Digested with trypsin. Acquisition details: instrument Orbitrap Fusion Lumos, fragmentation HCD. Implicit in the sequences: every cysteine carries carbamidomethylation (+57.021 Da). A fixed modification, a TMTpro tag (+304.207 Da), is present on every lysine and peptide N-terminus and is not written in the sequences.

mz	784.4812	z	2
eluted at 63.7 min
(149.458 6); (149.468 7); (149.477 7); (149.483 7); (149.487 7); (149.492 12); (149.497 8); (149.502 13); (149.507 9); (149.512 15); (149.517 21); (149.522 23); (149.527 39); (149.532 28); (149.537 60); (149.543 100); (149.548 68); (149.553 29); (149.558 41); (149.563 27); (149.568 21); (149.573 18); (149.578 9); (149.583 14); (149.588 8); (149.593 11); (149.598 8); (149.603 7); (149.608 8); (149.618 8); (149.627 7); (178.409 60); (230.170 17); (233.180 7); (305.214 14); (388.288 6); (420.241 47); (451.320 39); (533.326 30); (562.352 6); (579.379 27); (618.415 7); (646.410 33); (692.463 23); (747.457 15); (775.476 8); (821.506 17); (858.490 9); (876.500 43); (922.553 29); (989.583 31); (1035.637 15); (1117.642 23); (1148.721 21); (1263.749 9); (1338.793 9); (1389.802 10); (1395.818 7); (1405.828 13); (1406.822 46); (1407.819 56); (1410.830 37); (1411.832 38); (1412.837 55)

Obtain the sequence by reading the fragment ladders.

Precursor (2+) at m/z 784.4812: neutral mass 1566.948 Da.

y series from the C-terminal end, starting value H2O + H+ (19.018):
y1 451.320: +432.302 = K(+304.21)
y2 579.379: +128.059 = Q
y3 692.463: +113.084 = L/I
y4 821.506: +129.043 = E
y5 922.553: +101.047 = T
y6 1035.637: +113.084 = L/I
y7 1148.721: +113.084 = L/I
Last y -> MH+ (whole peptide): 419.23 = D with the terminal +304.21

Reading the b ions from the N-terminus, with a proton (1.007) as the start:
b1 420.241: +419.234 = D with the terminal +304.21
b2 533.326: +113.085 = L/I
b3 646.410: +113.084 = L/I
b4 747.457: +101.047 = T
b5 876.500: +129.043 = E
b6 989.583: +113.083 = L/I
b7 1117.642: +128.059 = Q
(MH+ - H2O) less the final b ion: 432.30 = K(+304.21)

The peptide DLLTELQK is the match, with a theoretical mass of 1566.948 Da. Telling L from I takes more than these masses.

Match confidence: 99%
Annotated peaks:
m/z 420.241: b1
m/z 876.500: b5
m/z 451.320: y1
m/z 646.410: b3
m/z 989.583: b6
m/z 533.326: b2
m/z 922.553: y5
m/z 579.379: y2
m/z 1117.642: b7
m/z 692.463: y3
m/z 1148.721: y7
m/z 821.506: y4
m/z 1035.637: y6
m/z 747.457: b4
m/z 305.214: intact tag
m/z 858.490: b5-H2O
m/z 775.476: prec-H2O(2+)
m/z 618.415: a3
m/z 562.352: y2-NH3